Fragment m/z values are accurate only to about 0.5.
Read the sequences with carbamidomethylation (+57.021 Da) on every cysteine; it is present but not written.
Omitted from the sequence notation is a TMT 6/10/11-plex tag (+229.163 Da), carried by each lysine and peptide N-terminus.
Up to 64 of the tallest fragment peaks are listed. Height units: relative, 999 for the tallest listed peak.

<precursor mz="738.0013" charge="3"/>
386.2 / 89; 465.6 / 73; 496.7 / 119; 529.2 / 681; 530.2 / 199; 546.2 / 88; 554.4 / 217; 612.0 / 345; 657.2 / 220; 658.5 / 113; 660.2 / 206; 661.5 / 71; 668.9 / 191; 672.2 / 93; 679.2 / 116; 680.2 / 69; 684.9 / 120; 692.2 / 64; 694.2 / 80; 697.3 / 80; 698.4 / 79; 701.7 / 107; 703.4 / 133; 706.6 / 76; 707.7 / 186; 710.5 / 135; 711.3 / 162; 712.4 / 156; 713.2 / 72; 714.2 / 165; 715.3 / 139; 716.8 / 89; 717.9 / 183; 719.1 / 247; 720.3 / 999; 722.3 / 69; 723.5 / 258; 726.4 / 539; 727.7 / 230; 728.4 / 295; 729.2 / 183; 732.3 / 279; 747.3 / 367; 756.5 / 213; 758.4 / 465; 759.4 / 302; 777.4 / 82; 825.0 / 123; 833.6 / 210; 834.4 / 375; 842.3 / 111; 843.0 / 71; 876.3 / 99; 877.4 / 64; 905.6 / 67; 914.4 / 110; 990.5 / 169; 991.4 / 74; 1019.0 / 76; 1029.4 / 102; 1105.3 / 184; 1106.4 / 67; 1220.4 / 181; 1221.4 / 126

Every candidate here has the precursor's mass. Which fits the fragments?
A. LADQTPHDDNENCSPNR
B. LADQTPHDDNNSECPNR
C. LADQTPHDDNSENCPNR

C fits best. The number of matched b and y ions is 18 for A, 19 for B and 21 for C.

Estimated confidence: 0.99
Assigned peaks: 386.2 y3+ or a2+; 496.7 b7++; 529.2 b3+; 530.2 b3+ iso1; 546.2 y4+; 554.4 b8++; 612.0 b9++; 657.2 b4+; 660.2 y5+; 668.9 b10++; 679.2 y11++; 703.4 b11-H2O++; 727.7 y12++; 732.3 p-H2O+++; 758.4 b5+; 825.0 b13-H2O++; 842.3 y14++; 876.3 y7+; 877.4 y7+ iso1; 914.4 b14++; 990.5 y8+; 991.4 y8+ iso1; 1105.3 y9+; 1106.4 y9+ iso1; 1220.4 y10+; 1221.4 y10+ iso1